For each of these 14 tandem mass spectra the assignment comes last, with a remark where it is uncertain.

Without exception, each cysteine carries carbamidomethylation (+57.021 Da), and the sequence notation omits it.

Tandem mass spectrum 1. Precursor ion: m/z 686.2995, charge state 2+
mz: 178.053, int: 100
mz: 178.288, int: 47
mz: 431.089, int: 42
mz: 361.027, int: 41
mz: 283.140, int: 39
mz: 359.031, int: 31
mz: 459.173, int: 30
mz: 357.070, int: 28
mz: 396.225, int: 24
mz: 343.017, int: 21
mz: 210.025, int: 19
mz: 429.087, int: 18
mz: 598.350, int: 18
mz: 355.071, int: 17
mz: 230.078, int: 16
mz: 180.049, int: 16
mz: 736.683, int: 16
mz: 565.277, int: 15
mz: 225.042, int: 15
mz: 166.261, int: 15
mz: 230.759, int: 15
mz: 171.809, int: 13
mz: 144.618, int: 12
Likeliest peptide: no reliable match
Observed mass: 1370.584 Da

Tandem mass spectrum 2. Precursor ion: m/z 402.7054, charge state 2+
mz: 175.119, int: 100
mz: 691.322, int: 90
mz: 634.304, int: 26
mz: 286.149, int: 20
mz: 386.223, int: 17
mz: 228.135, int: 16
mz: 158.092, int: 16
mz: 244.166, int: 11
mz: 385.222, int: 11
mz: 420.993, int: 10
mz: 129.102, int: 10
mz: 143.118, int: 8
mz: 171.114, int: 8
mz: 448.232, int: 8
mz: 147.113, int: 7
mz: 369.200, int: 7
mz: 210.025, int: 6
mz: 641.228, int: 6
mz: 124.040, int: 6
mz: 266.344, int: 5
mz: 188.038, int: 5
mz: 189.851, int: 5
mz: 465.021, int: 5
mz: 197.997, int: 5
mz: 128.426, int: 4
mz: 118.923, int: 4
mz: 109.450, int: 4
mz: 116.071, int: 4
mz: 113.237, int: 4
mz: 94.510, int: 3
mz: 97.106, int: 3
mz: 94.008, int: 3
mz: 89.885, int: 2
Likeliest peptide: IGGELCR
How sure: 0.60
Observed mass: 803.396 Da
Assigned peaks: y1 = 175.119 | y3 = 448.232 | y5 = 634.304 | y6 = 691.322 | b2 = 171.114 | b3 = 228.135 | y1-NH3 = 158.092 | a2 = 143.118

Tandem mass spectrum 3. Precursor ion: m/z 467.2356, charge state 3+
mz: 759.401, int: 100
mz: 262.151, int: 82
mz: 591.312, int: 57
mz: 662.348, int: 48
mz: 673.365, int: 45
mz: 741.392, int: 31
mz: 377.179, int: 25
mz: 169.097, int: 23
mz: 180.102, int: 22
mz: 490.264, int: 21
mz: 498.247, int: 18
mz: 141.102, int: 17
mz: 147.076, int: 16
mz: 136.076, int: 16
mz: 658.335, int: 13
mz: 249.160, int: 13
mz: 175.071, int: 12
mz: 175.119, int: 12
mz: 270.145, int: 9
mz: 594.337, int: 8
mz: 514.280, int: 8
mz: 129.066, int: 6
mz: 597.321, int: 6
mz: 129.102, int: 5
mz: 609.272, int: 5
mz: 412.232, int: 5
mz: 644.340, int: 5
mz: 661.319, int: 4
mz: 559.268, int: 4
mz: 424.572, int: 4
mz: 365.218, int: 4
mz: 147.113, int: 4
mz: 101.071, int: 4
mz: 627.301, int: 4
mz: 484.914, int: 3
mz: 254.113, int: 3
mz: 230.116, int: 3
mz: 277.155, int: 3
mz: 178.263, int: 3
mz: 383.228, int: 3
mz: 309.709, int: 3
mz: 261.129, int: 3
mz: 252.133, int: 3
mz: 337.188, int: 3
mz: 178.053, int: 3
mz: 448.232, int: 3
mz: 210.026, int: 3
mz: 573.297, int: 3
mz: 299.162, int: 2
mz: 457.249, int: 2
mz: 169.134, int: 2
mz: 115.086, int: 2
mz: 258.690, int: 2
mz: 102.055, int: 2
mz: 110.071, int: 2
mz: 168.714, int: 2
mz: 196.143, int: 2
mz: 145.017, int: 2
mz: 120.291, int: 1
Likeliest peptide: unassigned
Observed mass: 1398.685 Da

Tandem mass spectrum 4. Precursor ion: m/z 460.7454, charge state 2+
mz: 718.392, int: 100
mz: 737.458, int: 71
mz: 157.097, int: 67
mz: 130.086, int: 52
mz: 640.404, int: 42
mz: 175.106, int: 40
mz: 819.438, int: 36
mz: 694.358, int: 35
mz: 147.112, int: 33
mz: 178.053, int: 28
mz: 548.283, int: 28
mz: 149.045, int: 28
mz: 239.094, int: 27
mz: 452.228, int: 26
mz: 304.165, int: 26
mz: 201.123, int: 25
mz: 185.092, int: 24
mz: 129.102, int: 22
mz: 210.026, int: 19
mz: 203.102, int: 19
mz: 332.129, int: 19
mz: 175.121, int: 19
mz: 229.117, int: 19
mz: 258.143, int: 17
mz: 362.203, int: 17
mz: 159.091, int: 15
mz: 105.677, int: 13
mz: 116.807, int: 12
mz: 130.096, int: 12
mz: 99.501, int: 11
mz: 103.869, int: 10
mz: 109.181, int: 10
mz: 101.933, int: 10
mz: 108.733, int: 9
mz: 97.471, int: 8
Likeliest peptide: TTGIWSQK
How sure: 0.85
Theoretical neutral mass: 919.4763 Da
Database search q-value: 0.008
Observed mass: 919.476 Da
Assigned peaks: y1 = 147.112 | y3 = 362.203 | y4 = 548.283 | y6 = 718.392 | y7 = 819.438 | b2 = 203.102 | y1-H2O = 129.102 | y1-NH3 = 130.086 | y2-NH3 = 258.143 | b2-H2O = 185.092 | a2 = 175.106 | p-NH3(2+) = 452.228 | imm(W) = 159.091

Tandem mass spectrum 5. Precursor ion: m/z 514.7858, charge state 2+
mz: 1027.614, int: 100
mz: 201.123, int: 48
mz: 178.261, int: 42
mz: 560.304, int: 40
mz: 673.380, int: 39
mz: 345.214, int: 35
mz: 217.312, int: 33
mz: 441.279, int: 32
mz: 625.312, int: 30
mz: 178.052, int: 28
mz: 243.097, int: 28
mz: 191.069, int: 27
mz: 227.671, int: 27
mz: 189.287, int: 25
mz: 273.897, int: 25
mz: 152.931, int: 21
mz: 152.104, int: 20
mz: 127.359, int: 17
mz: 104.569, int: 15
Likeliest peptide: (+42.01)-AELISQPTK
How sure: 0.85
Theoretical neutral mass: 1027.5550 Da
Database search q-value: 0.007
Observed mass: 1027.557 Da
Assigned peaks: y3 = 345.214 | y5 = 560.304 | y6 = 673.380 | b2 = 243.097

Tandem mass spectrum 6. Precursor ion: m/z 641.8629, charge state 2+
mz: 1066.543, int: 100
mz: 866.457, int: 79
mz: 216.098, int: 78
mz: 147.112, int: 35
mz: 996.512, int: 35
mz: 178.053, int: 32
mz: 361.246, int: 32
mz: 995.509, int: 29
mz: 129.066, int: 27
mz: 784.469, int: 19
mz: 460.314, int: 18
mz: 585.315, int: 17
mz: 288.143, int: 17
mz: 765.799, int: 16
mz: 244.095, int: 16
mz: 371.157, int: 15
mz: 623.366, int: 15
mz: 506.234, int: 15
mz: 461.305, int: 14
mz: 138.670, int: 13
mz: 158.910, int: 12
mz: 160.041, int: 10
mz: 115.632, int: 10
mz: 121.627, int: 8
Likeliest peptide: unidentified
Observed mass: 1281.711 Da

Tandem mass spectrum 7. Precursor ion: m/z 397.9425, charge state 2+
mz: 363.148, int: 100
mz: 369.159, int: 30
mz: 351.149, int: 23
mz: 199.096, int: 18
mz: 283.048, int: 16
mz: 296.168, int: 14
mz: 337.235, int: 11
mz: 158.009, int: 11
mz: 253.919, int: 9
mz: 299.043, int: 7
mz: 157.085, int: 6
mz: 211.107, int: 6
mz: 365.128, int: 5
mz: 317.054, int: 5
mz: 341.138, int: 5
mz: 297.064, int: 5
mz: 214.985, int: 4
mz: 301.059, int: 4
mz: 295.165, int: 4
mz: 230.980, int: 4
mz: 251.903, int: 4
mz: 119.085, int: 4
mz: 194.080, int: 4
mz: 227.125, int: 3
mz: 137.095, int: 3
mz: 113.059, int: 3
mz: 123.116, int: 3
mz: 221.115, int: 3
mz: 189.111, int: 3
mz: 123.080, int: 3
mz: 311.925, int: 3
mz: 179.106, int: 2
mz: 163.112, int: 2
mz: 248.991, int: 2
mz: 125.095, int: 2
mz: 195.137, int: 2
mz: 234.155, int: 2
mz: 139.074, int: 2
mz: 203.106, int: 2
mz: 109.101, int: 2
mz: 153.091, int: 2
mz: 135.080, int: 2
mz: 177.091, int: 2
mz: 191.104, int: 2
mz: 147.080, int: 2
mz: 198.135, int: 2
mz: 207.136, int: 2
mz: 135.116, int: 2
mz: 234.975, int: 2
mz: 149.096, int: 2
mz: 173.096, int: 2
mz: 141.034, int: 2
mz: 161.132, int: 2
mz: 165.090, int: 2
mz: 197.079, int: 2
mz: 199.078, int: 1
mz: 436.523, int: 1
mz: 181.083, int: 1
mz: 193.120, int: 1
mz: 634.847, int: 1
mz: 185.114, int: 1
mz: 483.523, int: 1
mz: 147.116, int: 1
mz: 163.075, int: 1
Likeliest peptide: unassigned
Observed mass: 793.870 Da

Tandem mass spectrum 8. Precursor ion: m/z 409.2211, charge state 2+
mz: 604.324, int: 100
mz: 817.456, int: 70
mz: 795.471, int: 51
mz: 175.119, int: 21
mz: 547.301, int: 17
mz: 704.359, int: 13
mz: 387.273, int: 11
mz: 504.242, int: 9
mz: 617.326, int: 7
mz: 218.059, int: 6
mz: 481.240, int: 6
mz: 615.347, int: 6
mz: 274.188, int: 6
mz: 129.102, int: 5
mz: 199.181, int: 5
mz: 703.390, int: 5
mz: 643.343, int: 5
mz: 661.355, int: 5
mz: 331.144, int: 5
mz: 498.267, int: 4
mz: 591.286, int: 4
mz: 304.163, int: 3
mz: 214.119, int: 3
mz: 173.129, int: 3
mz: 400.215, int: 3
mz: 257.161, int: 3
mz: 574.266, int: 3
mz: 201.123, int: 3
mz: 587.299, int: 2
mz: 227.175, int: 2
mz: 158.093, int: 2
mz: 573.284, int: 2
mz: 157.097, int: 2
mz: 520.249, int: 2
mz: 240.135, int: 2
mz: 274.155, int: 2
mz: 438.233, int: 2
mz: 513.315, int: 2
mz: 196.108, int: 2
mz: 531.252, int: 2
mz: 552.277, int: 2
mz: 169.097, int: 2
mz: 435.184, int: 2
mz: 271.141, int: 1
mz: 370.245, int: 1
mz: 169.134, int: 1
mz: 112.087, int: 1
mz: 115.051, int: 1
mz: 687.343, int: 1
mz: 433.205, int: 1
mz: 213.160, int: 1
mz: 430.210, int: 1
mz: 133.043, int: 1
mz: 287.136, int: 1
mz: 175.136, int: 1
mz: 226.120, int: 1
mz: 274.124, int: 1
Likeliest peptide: GGVGCIVR
How sure: 0.90
Theoretical neutral mass: 816.4276 Da
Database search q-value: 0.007
Observed mass: 816.428 Da
Assigned peaks: y1 = 175.119 | y2 = 274.188 | y3 = 387.273 | y4 = 547.301 | y4(2+) = 274.155 | y5 = 604.324 | y6 = 703.390 | b2 = 115.051 | b3 = 214.119 | b4 = 271.141 | y1-NH3 = 158.093 | y2-NH3 = 257.161 | y3-NH3 = 370.245 | y5-NH3 = 587.299 | b3-H2O = 196.108 | p-H2O(2+) = 400.215 | internal-GV-CO = 129.102 | internal-GV = 157.097 | internal-IV = 213.160 | internal-GC = 218.059 | internal-CI = 274.124 | internal-GCI = 331.144 | internal-VGCI = 430.210 | imm(R-NH3) = 112.087 | imm(C(cam)) = 133.043

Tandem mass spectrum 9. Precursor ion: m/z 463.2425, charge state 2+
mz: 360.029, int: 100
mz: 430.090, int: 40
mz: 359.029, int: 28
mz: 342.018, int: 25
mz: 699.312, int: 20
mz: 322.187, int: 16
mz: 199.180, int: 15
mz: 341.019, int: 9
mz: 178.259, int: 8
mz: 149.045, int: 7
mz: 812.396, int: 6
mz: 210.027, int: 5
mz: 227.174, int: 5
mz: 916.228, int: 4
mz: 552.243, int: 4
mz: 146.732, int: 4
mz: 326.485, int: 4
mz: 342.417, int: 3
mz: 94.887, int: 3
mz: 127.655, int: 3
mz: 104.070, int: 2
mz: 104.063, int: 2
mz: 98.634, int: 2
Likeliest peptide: IIFDDFR
How sure: 0.85
Theoretical neutral mass: 924.4705 Da
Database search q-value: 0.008
Observed mass: 924.470 Da
Assigned peaks: y2 = 322.187 | y4 = 552.243 | y5 = 699.312 | y6 = 812.396 | b2 = 227.174 | a2 = 199.180

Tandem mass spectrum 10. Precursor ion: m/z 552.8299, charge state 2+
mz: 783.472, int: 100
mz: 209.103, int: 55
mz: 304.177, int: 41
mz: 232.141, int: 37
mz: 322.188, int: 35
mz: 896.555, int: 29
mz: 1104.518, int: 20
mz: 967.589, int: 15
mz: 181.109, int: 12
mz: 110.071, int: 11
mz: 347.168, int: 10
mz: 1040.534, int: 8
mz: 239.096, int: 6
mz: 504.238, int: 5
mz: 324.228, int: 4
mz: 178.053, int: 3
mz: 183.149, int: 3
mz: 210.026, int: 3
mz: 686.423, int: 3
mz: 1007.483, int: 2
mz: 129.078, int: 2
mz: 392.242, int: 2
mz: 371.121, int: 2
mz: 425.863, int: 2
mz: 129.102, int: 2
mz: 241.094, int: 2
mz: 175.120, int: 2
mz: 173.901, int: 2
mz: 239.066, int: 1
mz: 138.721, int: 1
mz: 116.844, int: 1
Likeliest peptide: unassigned
Observed mass: 1103.645 Da

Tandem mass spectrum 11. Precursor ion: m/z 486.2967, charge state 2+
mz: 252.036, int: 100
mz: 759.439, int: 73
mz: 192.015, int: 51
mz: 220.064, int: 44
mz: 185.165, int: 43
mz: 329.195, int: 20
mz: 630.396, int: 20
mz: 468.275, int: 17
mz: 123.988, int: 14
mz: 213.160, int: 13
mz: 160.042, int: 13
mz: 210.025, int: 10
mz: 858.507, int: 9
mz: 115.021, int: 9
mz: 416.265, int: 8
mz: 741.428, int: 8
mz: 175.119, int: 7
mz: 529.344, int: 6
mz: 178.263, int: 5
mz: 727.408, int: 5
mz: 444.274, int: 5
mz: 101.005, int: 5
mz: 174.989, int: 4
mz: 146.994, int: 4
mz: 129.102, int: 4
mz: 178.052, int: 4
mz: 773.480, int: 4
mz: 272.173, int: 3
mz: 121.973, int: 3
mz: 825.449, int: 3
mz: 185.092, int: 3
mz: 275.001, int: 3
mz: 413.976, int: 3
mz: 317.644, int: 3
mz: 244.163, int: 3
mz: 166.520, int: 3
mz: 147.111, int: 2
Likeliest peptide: LVETLLQR
How sure: 0.95
Theoretical neutral mass: 970.5811 Da
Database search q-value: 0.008
Observed mass: 970.579 Da
Assigned peaks: y1 = 175.119 | y3 = 416.265 | y4 = 529.344 | y5 = 630.396 | y6 = 759.439 | y7 = 858.507 | b2 = 213.160 | y6-H2O = 741.428 | a2 = 185.165

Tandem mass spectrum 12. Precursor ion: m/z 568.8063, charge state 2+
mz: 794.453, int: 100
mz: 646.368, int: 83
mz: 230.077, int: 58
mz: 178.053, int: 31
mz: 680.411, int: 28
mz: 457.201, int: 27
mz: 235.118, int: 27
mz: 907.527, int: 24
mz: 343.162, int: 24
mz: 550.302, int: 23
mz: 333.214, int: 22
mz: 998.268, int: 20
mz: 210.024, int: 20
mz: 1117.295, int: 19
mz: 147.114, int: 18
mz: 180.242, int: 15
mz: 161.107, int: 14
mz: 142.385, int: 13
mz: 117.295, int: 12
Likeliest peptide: unidentified
Observed mass: 1135.598 Da

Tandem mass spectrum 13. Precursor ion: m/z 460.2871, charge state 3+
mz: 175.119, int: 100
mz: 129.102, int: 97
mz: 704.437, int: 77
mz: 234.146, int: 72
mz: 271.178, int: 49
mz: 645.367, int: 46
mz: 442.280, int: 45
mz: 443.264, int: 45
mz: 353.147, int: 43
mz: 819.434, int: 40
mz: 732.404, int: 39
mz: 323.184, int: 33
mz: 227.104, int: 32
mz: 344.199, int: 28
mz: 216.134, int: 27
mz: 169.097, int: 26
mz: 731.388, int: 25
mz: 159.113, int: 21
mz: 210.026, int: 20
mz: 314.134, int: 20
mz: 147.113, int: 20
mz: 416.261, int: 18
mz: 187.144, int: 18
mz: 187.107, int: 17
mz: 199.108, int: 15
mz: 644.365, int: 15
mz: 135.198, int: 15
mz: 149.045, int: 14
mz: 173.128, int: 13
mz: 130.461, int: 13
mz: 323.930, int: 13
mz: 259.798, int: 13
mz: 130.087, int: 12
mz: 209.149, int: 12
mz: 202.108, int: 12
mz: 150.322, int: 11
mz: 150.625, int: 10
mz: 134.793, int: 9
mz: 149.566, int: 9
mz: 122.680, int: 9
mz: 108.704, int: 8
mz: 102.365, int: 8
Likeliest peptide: no reliable match
Observed mass: 1377.839 Da

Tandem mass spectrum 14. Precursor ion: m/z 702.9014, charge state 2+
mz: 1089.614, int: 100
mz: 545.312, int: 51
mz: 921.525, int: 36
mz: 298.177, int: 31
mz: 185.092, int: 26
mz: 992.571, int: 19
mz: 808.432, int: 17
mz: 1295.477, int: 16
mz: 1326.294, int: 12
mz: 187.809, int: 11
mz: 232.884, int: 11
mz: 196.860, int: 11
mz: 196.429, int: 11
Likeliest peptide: TTLPALTTTVTGTK
How sure: 0.90
Theoretical neutral mass: 1403.7872 Da
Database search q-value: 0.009
Observed mass: 1403.788 Da
Assigned peaks: y9 = 921.525 | y10 = 992.571 | y11 = 1089.614 | y11(2+) = 545.312 | b2-H2O = 185.092 | b3-H2O = 298.177

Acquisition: The sample was prepared from Drosophila melanogaster. Cleavage enzyme: trypsin. MS/MS acquired on Orbitrap Fusion Lumos. Fragment peaks have been charge-reduced to 1+ wherever their charge could be determined.